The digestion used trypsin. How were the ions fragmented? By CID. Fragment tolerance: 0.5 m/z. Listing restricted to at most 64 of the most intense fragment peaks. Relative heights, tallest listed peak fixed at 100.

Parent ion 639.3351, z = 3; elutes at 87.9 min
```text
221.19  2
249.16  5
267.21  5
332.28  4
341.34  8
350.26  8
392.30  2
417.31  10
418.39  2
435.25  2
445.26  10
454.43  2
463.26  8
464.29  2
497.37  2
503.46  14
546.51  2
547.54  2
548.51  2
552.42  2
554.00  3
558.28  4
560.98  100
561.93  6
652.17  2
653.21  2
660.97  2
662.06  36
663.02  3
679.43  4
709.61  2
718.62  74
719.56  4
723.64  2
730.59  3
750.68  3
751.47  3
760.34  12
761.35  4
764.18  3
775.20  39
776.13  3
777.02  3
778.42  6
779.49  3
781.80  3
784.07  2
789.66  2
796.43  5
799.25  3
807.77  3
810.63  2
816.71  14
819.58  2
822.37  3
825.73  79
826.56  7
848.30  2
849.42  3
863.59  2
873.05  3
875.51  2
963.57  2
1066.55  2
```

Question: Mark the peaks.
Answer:
m/z 332.28: y4+
m/z 679.43: y7+
m/z 849.42: y9+
m/z 503.46: y10++
m/z 560.98: y11++
m/z 662.06: y13++
m/z 718.62: y14++
m/z 775.20: y15++
m/z 825.73: y16++
m/z 267.21: b2+
m/z 341.34: b6++
m/z 796.43: b7+
m/z 816.71: y16-H2O++
m/z 249.16: b2-H2O+
m/z 350.26: b3-H2O+
m/z 463.26: b4-H2O+
m/z 778.42: b7-H2O+
m/z 464.29: b4-H2O+ isotope
m/z 779.49: b7-H2O+ isotope

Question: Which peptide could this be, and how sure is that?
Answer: EHTILSDDRGITFVAGGK (0.99)

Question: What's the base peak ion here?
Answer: m/z: 560.98 | Ion: y11++ | Description: the last 11 residues (DRGITFVAGGK), charge 2+